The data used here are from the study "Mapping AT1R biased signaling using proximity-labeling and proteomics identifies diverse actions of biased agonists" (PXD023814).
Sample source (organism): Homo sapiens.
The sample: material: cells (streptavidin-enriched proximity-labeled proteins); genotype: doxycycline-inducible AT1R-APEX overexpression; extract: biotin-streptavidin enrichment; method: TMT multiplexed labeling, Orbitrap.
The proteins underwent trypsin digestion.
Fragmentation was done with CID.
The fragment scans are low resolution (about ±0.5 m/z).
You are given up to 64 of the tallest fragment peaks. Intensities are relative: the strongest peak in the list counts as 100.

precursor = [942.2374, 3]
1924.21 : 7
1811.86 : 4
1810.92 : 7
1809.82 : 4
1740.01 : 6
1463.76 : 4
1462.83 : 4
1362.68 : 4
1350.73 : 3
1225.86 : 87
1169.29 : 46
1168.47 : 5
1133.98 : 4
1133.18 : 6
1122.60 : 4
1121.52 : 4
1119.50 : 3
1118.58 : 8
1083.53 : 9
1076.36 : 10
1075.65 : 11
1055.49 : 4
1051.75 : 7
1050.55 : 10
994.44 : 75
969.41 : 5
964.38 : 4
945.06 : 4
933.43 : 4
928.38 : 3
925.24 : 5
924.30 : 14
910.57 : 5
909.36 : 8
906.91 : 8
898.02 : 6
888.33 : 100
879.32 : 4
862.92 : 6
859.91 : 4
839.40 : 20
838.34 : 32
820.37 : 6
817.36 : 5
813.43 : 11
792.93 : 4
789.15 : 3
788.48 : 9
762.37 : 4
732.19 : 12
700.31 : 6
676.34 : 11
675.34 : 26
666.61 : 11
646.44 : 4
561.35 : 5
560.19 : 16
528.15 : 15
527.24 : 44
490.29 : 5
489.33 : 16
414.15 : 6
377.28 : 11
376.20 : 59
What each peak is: 376.20 -> y1; 489.33 -> y2; 560.19 -> y3; 675.34 -> y4; 838.34 -> y5; 1050.55 -> y7; 1121.52 -> y8; 1362.68 -> y10; 909.36 -> y14^2+; 414.15 -> b2; 527.24 -> b3; 1462.83 -> b13; 732.19 -> b13^2+; 788.48 -> b14^2+; 888.33 -> b16^2+; 994.44 -> b18^2+; 1075.65 -> b19^2+; 1133.18 -> b20^2+; 820.37 -> y5-H2O; 1118.58 -> b10-NH3; 666.61 -> b12-H2O^2+; 377.28 -> y1 13C; 490.29 -> y2 13C; 528.15 -> b3 13C; 676.34 -> y4 13C; 839.40 -> y5 13C; 1051.75 -> y7 13C; 1119.50 -> b10-NH3 13C; 1122.60 -> y8 13C; 1463.76 -> b13 13C
Hits:
1. [+229.1629]-ALLPPAGTGQTLLLQALVYDAIK[+229.1629] (0.99)
Modified residues: a TMT 6/10/11-plex tag on the N-terminus and a TMT 6/10/11-plex tag on K23
Theoretical neutral mass: 2823.6879 Da
Error: +0.9 ppm
Intensity explained: 64%
Backbone bonds with an ion: 12 of 22
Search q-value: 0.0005
From protein: Immunoglobulin superfamily DCC subclass member 4 (IGDCC4, Q8TDY8)
Protein positions: 1092-1114
Organism: Homo sapiens
Precursor neutral mass: 2823.690 Da
Order taken from the database: A1-L2, P4-G9, Q10-L13, L17-V18